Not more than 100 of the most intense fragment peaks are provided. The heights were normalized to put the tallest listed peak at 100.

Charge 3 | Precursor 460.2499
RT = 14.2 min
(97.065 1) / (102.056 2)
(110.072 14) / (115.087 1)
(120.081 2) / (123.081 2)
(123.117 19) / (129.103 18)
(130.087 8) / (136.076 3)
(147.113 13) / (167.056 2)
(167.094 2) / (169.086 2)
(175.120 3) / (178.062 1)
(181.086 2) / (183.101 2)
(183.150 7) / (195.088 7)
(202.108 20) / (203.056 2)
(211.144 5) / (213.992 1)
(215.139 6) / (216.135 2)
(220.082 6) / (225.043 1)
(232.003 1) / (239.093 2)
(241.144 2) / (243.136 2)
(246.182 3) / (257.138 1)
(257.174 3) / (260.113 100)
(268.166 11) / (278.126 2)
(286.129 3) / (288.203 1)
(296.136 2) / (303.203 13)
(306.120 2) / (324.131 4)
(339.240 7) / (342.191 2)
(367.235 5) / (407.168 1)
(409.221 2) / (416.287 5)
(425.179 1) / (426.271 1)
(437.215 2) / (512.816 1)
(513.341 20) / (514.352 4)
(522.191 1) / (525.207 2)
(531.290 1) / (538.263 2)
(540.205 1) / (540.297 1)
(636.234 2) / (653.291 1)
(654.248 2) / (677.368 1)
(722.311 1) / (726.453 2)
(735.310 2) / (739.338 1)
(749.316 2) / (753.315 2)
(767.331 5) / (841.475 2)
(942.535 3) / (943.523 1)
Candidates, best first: {"IEGHTDNVPIGVK": "firm"}
PTMs: none; Molecular formula: C60H99N17O20; Calculated mass: 1377.7252 Da; Precursor error: +1.9 ppm; Share of listed intensity explained: 40%; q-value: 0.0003; Protein: OmpA-like domain-containing protein (NITMOv2_2507, A0A0K2GD97); Observed mass: 1377.728 Da; Order not shown by the fragments: I1-E2
Interpreted peaks: y1+ = 147.11 | y2+ = 246.18 | y3+ = 303.20 | y4+ = 416.29 | y5+ = 513.34 | y5++ = 257.17 | y7+ = 726.45 | y8+ = 841.48 | y9+ = 942.54 | y10++ = 540.30 | b2+ = 243.14 | b4+ = 437.22 | b5+ = 538.26 | b6+ = 653.29 | b7+ = 767.33 | y1-H2O+ = 129.10 | y1-NH3+ = 130.09 | y10-H2O++ = 531.29 | b7-H2O+ = 749.32 | a2+ = 215.14 | a4+ = 409.22 | a7+ = 739.34 | PIG internal = 268.17 | GHT-H2O internal = 278.13 | GHT internal = 296.14 | EGH-H2O internal = 306.12 | EGH internal = 324.13 | VPIG internal = 367.24 | EGHT internal = 425.18 | E immonium = 102.06 | H immonium = 110.07

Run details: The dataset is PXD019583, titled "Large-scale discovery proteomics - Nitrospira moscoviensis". Organism of origin: Nitrospira moscoviensis. The digesting enzyme was trypsin. These spectra were measured on Q Exactive.